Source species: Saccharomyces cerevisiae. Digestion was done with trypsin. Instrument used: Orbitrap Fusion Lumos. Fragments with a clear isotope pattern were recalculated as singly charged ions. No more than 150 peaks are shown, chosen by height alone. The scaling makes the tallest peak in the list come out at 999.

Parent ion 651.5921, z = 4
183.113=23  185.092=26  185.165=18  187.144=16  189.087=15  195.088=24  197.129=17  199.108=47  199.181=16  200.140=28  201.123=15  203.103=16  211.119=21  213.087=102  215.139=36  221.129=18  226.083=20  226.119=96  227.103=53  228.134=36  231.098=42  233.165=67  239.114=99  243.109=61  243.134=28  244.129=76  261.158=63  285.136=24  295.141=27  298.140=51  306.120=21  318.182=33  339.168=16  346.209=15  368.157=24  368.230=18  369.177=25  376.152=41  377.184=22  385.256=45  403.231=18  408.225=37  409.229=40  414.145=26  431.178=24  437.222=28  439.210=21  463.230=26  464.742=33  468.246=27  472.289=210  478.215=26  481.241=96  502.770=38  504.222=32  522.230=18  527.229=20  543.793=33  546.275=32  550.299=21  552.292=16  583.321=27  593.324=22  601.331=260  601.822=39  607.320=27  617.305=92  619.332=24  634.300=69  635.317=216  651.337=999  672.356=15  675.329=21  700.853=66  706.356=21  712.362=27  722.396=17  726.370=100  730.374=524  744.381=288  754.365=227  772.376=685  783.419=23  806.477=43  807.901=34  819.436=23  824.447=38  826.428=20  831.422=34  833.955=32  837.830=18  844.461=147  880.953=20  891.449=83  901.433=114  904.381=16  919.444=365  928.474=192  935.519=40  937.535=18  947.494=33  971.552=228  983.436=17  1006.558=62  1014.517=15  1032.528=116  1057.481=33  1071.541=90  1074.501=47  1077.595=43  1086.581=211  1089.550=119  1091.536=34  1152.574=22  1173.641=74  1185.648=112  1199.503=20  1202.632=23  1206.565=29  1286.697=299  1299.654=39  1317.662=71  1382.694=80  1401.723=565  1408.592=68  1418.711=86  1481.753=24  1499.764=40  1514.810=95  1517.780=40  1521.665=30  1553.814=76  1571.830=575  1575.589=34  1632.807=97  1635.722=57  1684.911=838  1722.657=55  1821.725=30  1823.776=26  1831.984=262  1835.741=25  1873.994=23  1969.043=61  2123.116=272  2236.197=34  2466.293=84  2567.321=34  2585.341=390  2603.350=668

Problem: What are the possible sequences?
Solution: HTELPGHFIGLN(deam)TVDKLEESPLR (prob. 99%)

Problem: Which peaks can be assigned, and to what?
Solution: y15 1684.911; b7 772.376; precursor 2603.350; y14 1571.830; y12 1401.723; y6 730.374; b8 919.444; y11 1286.697; a7 744.381; y19 2123.116; y16 1831.984; y5 601.331; y8 971.552; b7-H2O 754.365; b6 635.317; y9 1086.581; y4 472.289; b10 1089.550; b9 1032.528; b8-H2O 901.433; y10 1185.648; int TE-H2O 213.087; b2 239.114; b15 1632.807; b4 481.241; y13 1514.810; b6-H2O 617.305; b10-H2O 1071.541; b13 1418.711; y22 2466.293; a8 891.449; int DK 244.129; y14-H2O 1553.814; b12 1317.662; b13-H2O^2 700.853; y17 1969.043; y3 385.256; int TE 231.098; b14 1517.780; b14-H2O 1499.764; b12-H2O 1299.654; b11^2 601.822; y4-NH3^2 228.134; int EL-CO 215.139; b15-H2O^2 807.901; y20 2236.197; int FIG 318.182; y9^2 543.793; y15-H2O^2 833.955; int EL 243.134; y6-H2O 712.362; y5-H2O 583.321; a6 607.320; int SP 185.092; b4-H2O 463.230; int N(deam)TVD 431.178; b3 368.157; int HF 285.136; int GH 195.088; b11 1202.632; b17 1873.994; int TV-H2O 183.113; y10^2 593.324; int PGHF 439.210; a2 211.119; b16^2 880.953; y7-NH3 826.428; y3-NH3 368.230; int PGHFI 552.292; int TE-CO 203.103; int TV 201.123; b9-H2O 1014.517

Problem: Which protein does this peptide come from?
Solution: Acetyl-CoA carboxylase (ACC1, Q00955), residues 25 to 47.

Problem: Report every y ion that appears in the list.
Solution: y3, y4, y5, y6, y8, y9, y10, y11, y12, y13, y14, y15, y16, y17, y19, y20 and y22.

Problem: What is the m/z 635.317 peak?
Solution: The peak at m/z 635.317 is b6: the first 6 residues (HTELPG), charge 1+.

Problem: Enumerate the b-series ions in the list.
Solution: b2, b3, b4, b6, b7, b8, b9, b10, b11, b12, b13, b14, b15, b16 and b17.